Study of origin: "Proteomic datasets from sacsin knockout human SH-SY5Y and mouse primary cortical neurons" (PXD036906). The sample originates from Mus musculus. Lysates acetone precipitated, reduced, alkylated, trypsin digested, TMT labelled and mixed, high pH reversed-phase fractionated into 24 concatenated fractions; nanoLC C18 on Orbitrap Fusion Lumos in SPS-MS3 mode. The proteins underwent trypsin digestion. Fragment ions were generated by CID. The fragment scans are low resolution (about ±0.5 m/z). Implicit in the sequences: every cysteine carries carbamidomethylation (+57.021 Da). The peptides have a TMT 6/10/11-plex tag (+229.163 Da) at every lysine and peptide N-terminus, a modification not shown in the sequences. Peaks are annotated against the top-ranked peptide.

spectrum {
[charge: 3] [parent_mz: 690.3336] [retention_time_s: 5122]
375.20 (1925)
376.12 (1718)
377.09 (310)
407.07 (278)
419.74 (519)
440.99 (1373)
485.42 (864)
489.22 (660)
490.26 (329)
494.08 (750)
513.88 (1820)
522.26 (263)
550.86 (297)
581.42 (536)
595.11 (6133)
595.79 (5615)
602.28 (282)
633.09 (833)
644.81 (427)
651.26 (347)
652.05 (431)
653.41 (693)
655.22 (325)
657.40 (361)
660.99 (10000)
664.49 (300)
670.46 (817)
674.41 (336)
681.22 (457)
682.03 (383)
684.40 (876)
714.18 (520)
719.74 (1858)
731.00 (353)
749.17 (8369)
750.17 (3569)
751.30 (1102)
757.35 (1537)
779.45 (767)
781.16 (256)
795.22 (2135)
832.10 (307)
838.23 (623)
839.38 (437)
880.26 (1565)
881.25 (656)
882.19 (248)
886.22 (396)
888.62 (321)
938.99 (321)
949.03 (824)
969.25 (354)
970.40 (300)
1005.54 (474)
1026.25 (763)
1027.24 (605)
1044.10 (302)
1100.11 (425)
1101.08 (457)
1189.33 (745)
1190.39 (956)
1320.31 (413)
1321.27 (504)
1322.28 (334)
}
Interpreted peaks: 407.07 y3 | 494.08 y4 | 749.17 y7 | 375.20 y7^2 | 880.26 y8 | 440.99 y8^2 | 550.86 y10^2 | 644.81 y12^2 | 653.41 b3 | 781.16 b4 | 838.23 b5 | 969.25 b6 | 485.42 b6^2 | 1189.33 b8 | 595.11 b8^2 | 660.99 b9^2 | 684.40 p-H2O^3 | 750.17 y7 isotope | 881.25 y8 isotope
Suggested sequence: YFLQGMGYMPSASMTR
Match probability: 99%
Mods: only the fixed ones
Molecular formula: C89[13C]4H142N21[15N]O25S3
Error: +0.3 ppm
Bond coverage: 8 of 15
Protein: Isoform 2 of Protein NDRG4 (Ndrg4, Q8BTG7-2)
Protein positions: 281-296
Taxon: Mus musculus
Order not shown by the fragments: Y1-L3, G7-Y8, P10-A12, M14-R16